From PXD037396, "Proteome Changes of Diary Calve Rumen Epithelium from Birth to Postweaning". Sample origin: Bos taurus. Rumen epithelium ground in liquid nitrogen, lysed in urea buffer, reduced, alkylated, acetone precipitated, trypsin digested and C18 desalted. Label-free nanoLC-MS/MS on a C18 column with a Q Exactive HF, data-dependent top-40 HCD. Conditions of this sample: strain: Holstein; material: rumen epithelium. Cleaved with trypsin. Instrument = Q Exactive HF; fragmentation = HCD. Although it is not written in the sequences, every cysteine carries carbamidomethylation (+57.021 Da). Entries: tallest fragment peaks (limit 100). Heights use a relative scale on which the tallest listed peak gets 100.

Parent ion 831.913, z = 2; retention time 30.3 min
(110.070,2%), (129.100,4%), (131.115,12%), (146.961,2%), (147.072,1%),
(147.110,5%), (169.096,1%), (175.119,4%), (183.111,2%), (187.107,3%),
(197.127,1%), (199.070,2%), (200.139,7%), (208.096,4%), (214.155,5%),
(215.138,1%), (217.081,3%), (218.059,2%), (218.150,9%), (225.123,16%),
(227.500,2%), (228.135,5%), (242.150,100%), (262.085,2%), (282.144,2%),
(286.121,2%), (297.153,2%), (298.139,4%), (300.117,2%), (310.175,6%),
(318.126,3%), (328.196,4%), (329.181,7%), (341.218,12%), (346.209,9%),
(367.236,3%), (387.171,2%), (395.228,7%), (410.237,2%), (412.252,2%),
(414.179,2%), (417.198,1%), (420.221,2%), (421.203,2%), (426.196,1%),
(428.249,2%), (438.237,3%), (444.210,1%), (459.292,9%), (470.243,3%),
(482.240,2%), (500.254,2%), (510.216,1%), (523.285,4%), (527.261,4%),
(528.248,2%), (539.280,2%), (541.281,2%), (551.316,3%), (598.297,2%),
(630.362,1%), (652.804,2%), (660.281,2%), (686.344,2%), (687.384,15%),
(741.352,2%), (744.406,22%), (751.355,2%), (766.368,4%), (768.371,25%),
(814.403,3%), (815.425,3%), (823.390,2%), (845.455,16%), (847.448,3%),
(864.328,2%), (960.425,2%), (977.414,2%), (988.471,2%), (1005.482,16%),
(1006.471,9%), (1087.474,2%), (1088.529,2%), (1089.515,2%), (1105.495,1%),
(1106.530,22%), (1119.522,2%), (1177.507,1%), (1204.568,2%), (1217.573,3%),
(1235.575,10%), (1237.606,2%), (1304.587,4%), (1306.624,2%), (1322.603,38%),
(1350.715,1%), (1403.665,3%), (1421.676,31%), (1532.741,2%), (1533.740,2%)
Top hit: IQVSETCTGPMLQAK
How sure: 99%
Mods: only the fixed ones
Molecular formula: C69H119N19O24S2
Intensity explained: 69%
Bonds covered: 12 of 14
Observed mass: 1661.811 Da
Residues the ladder does not order: I1-Q2, P10-M11
Fragment annotation: 147.11 [y1], 218.15 [y2], 346.21 [y3], 459.29 [y4], 687.38 [y6], 744.41 [y7], 845.46 [y8], 1005.48 [y9], 1106.53 [y10], 1235.58 [y11], 1322.60 [y12], 1421.68 [y13], 242.15 [b2], 341.22 [b3], 428.25 [b4], 200.14 [y2-H2O], 328.20 [y3-H2O], 329.18 [y3-NH3], 1088.53 [y10-H2O], 1089.52 [y10-NH3], 1217.57 [y11-H2O], 1304.59 [y12-H2O], 652.80 [y12-H2O²⁺], 1403.67 [y13-H2O], 766.37 [y14-H2O²⁺], 225.12 [b2-NH3], 410.24 [b4-H2O], 539.28 [b5-H2O], 214.16 [a2], 169.10 [int VS-H2O], 187.11 [int VS], 199.07 [int SE-H2O], 217.08 [int SE], 228.14 [int QV], 262.09 [int TC], 286.12 [int GPM], 387.17 [int TGPM], 417.20 [int VSET], 444.21 [int QVSE], 470.24 [int PMLQ], 541.28 [int PMLQA]